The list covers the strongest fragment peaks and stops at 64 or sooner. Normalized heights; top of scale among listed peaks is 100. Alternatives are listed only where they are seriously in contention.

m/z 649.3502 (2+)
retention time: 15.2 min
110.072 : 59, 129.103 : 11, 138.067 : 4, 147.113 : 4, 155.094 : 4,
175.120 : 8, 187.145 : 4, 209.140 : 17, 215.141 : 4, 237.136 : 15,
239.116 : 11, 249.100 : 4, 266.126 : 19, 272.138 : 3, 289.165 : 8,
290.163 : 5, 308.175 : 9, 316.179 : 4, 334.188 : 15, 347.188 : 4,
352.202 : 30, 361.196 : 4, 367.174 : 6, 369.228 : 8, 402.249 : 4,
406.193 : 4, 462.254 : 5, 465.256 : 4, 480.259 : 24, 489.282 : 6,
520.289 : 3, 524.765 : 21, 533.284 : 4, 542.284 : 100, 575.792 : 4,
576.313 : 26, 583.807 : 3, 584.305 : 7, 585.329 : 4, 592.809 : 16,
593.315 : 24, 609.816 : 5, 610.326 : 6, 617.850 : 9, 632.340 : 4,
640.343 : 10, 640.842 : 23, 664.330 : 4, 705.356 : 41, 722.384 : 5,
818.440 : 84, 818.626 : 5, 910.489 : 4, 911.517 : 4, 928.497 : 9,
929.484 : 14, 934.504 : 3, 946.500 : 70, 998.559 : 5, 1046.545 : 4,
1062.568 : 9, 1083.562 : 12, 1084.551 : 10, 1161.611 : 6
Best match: LTHQLESSIGGR
Probability correct: 0.99
Lower-ranked matches: none found
Molecular formula: C54H92N18O19 | Calculated monoisotopic mass: 1296.6786 Da | Explained intensity: 72% | Bonds covered: 10 of 11 | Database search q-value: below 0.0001 | Protein match: histidine kinase (C3Y92_00475, A0A4P6HHG9) | Location: 539-550
Identified fragments: y1 175.120; y3 289.165; y4 402.249; y5 489.282; y6 576.313; y7 705.356; y8 818.440; y9 946.500; y10 1083.562; y10^2+ 542.284; y11^2+ 592.809; b2 215.141; b3 352.202; b4 480.259; b6 722.384; y3-NH3 272.138; y9-H2O 928.497; y9-NH3 929.484; y10-H2O^2+ 533.284; y11-H2O^2+ 583.807; b3-H2O 334.188; b4-H2O 462.254; a2 187.145; parent-H2O^2+ 640.343; parent-NH3^2+ 640.842; int. TH 239.116; int. HQ 266.126; int. THQ 367.174; imm. H 110.072

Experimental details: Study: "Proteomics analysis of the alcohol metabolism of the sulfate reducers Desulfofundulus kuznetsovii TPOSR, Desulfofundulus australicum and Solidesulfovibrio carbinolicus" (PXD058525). Sample details: material: cells; genotype: wild type; treatment: electron donor: methanol; dose: 20 mM; medium: sulfate basal medium with cobalt and vitamin B12; time: mid-exponential phase. For digestion, trypsin was used. The peptide ions were fragmented by HCD; the mass spectrometer was Orbitrap Exploris 480.